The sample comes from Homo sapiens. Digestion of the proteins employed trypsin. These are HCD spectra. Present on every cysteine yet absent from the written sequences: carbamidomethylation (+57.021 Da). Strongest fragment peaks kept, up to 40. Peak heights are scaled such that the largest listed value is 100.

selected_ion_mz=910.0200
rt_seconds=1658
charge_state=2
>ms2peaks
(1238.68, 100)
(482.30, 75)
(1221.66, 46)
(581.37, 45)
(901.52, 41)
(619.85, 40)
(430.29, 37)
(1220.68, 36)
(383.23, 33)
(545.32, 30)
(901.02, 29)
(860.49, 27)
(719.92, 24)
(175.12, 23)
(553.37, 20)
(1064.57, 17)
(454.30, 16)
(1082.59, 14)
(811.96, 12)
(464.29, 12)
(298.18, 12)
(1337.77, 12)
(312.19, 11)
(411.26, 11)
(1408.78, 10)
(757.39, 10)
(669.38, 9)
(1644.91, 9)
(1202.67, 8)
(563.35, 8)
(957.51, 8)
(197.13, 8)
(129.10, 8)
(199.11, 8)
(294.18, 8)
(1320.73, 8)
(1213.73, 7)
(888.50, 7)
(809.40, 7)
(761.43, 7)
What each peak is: 175.12 = y1+ | 197.13 = b2+ | 199.11 = PT internal | 294.18 = PTL-H2O internal | 298.18 = b3+ | 312.19 = PTL internal | 383.23 = PTLA internal | 411.26 = b4+ | 430.29 = y3+ | 454.30 = a5+ | 464.29 = b5-H2O+ | 482.30 = b5+ | 545.32 = y4+ | 553.37 = a6+ | 563.35 = b6-H2O+ | 581.37 = b6+ | 619.85 = y11++ | 669.38 = y12++ | 757.39 = y6+ | 761.43 = y14++ | 811.96 = y15++ | 860.49 = y16++ | 901.02 = prec-H2O++ | 901.52 = prec-H2O++ 13C | 957.51 = y8+ | 1220.68 = y11-H2O+ | 1221.66 = y11-NH3+ | 1238.68 = y11+ | 1320.73 = y12-NH3+ | 1408.78 = y13+
Assignment: VPTLAVPAISLPDDVRR
Reliability: very likely, 90%
Modified residues: none | Chemical formula: C81H139N23O24 | Monoisotopic mass: 1818.0363 Da | Error: -6.0 ppm | Matched intensity: 87% | Bond coverage: 11 of 16 | Organism: Homo sapiens | Neutral mass: 1818.025 Da | Order taken from the database: P7-I9, S10-L11, P12-D13, V15-R16